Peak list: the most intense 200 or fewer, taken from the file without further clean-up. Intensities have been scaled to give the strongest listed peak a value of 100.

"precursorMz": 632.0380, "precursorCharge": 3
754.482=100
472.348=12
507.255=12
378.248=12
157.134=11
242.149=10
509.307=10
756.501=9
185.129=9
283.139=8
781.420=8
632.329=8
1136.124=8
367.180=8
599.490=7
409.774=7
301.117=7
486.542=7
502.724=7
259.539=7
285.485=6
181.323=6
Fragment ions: 472.348 is y(4), 754.482 is y(7) +PGQ, 185.129 is b(2) +AI, 242.149 is b(3) +G, 781.420 is b(8)-NH3, 157.134 is a(2), 283.139 is int. QPG, 301.117 is int. GQD, 509.307 is int. PGQLL
Best hit: AIGQDVLTTLQPGQLLVK
Certainty: 60%
Not ruled out: something else - 40%
Neutral mass: 1893.092 Da

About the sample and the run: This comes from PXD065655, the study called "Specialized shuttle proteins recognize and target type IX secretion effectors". The sample analysed here came from Flavobacterium johnsoniae. The sample: strain: CJ1827 (streptomycin-resistant derivative of ATCC 17061); material: cell lysate; medium: Casitone Yeast Extract (CYE); extract: anti-GFP co-immunoprecipitation after DSSO cross-linking. For digestion, trypsin was used. Spectrometer: Q Exactive Plus. Fragment peaks have been charge-reduced to 1+ wherever their charge could be determined.